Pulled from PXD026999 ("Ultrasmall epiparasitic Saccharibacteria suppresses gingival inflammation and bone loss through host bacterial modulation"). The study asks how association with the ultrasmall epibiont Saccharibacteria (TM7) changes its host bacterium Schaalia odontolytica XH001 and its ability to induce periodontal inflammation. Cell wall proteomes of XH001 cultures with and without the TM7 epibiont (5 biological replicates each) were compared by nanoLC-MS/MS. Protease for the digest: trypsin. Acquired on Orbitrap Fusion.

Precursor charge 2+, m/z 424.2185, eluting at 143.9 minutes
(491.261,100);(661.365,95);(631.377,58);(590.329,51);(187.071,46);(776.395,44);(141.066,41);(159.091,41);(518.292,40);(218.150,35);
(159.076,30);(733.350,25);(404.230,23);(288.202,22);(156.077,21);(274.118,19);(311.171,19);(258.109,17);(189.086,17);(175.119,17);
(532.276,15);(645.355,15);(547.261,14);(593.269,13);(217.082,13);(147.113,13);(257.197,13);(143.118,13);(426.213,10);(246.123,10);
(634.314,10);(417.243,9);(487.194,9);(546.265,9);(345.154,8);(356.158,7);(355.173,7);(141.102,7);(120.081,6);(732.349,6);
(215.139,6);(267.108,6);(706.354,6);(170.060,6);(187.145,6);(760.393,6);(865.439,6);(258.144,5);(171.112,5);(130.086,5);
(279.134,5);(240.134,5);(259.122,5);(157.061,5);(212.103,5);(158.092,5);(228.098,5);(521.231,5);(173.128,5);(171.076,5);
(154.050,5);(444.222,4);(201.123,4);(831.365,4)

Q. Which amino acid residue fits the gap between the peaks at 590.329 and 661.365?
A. gap=71.036; residue=alanine (A); residue mass=71.037

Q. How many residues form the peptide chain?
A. 8 amino acid residues.

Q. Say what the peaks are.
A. y1+ (147.113), y2+ (218.150), y3+ (404.230), y4+ (491.261), y5+ (590.329), y6+ (661.365), y7+ (776.395), b2+ (187.071), b3+ (258.109), y1-NH3+ (130.086), y2-NH3+ (201.123), a2+ (159.076), internal-AV-CO (143.118), internal-AV (171.112), internal-AVS-H2O (240.134), internal-SW-CO (246.123), internal-AVS (258.144), internal-SW (274.118), internal-SWA (345.154), internal-AVSW (444.222), immonium W (159.091)

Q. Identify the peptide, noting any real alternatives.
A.
1) ADAVSWAK, probability 99%

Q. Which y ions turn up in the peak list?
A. y1, y2, y3, y4, y5, y6 and y7.